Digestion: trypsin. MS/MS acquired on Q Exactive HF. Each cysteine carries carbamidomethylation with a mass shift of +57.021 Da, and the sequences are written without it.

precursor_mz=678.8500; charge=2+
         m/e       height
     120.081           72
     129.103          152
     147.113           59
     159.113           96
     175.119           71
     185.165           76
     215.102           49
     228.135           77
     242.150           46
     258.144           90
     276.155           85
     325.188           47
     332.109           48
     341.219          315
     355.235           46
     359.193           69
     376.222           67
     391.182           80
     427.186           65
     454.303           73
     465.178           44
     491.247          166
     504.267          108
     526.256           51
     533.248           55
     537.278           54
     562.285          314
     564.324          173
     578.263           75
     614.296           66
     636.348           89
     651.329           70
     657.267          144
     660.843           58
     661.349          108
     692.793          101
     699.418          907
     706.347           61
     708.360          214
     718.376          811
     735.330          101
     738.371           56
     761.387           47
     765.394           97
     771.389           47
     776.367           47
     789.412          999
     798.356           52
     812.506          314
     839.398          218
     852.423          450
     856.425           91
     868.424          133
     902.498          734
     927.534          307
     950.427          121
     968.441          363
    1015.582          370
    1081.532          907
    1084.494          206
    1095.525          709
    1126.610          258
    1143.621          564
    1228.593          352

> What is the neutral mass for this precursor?
1355.685 Da, the result of (m/z minus 1.00728) times 2.

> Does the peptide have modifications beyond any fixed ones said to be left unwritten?
Modifications to report: none.

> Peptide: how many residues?
11 residues in total.

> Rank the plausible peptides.
KFIEMGFIDEK
ID confidence: almost certain

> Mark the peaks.
120.081 imm F, 129.103 y1-H2O+, 147.113 y1+, 258.144 y2-H2O+, 276.155 y2+, 391.182 y3+, 465.178 int(EMGF), 504.267 y4+, 651.329 y5+, 706.347 b6+, 708.360 y6+, 839.398 y7+, 950.427 y8-H2O+, 968.441 y8+, 1081.532 b9+, 1228.593 y10+
Another precursor seems to contribute: IVQLLAGVADQTK/2 at m/z 678.40, with 341.219 b3+, 376.222 y3+, 454.303 b4+, 491.247 y4+, 562.285 y5+, 661.349 y6+, 718.376 y7+, 789.412 y8+, 902.498 y9+, 1015.582 y10+